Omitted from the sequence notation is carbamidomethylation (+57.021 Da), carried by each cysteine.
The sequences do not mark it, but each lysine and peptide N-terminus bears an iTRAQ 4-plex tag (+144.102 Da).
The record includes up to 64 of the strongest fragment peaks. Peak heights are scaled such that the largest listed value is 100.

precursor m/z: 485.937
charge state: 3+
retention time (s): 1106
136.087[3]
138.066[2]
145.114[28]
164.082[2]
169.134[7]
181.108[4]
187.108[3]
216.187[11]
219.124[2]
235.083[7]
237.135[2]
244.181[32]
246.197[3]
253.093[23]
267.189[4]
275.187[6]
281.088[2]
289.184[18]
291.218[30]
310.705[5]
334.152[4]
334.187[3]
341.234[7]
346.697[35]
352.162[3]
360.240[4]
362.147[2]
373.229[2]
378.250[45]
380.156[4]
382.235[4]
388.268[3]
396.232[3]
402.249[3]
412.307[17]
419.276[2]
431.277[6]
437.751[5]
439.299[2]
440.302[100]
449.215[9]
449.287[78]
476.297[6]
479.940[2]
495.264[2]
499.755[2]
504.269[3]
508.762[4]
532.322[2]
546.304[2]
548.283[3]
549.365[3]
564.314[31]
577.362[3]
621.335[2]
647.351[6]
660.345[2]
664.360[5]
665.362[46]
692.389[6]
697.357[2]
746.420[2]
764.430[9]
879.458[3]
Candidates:
* VPVHDVTDASK [firm]
PTMs: only the fixed ones; Share of listed intensity explained: 82%; Bond coverage: 10 of 10; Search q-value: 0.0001; Taxon: Homo sapiens; Observed mass: 1454.789 Da; Order not fixed by the main ion series: none
Peak labels: 440.30 [b3], 449.29 [y3], 665.36 [y5], 378.25 [y2], 346.70 [b5(2+)], 244.18 [b1], 564.31 [y4], 291.22 [y1], 253.09 [int HD], 289.18 [b4(2+)], 412.31 [a3], 216.19 [a1], 449.22 [int PVHD], 764.43 [y6], 341.23 [b2], 692.39 [b5], 431.28 [y3-H2O], 647.35 [y5-H2O], 437.75 [b7-H2O(2+)], 508.76 [y8(2+)], 360.24 [y2-H2O], 577.36 [b4], 396.23 [b6(2+)], 504.27 [b8(2+)], 879.46 [y7], 352.16 [int VHD], 548.28 [int PVHDV], 549.37 [a4], 334.19 [int PVH], 546.30 [y4-H2O], 495.26 [b8-H2O(2+)], 499.76 [y8-H2O(2+)], 237.14 [int VH], 746.42 [y6-H2O], 479.94 [precursor-H2O(3+)]

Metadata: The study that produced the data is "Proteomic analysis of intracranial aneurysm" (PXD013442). The material is from Homo sapiens. Sample details: material: brain vessel tissue; groups in itraq mix: control and three intracranial aneurysm subgroups (pooled). Proteolysis: trypsin. Spectra from LTQ Orbitrap, fragmentation method HCD.